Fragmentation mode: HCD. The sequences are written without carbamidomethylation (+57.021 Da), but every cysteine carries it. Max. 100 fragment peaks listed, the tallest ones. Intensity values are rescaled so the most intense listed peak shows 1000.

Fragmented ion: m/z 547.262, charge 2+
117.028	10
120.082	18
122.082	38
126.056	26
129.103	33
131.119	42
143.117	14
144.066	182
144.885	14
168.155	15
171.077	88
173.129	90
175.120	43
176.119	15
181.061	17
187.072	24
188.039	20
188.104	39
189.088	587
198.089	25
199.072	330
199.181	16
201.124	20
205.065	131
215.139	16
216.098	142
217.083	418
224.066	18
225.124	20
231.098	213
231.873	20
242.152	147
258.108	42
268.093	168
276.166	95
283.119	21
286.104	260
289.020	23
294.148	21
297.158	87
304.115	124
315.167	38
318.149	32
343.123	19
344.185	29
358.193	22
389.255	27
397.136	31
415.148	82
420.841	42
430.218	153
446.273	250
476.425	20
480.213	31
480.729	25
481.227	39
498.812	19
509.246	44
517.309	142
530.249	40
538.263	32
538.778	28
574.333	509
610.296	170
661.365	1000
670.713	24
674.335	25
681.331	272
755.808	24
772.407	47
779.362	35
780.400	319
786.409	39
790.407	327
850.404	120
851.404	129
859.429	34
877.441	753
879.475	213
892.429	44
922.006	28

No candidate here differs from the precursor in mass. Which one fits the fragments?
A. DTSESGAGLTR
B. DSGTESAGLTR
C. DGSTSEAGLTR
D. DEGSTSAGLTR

Option A, DTSESGAGLTR. Ion matches (b and y): 11 for A, 5 for B, 5 for C and 5 for D.

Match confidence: almost certain
Interpreted peaks: 175.120 -> y1 | 189.088 -> a2 | 198.089 -> int(SGA-H2O) | 199.072 -> b2-H2O | 215.139 -> int(LT) | 216.098 -> int(SGA) | 217.083 -> b2 | 242.152 -> int(AGL) | 276.166 -> y2 | 286.104 -> b3-H2O | 304.115 -> b3 | 389.255 -> y3 | 415.148 -> b4-H2O | 430.218 -> y9-H2O²⁺ | 446.273 -> y4 | 517.309 -> y5 | 574.333 -> y6 | 661.365 -> y7 | 790.407 -> y8 | 859.429 -> y9-H2O | 877.441 -> y9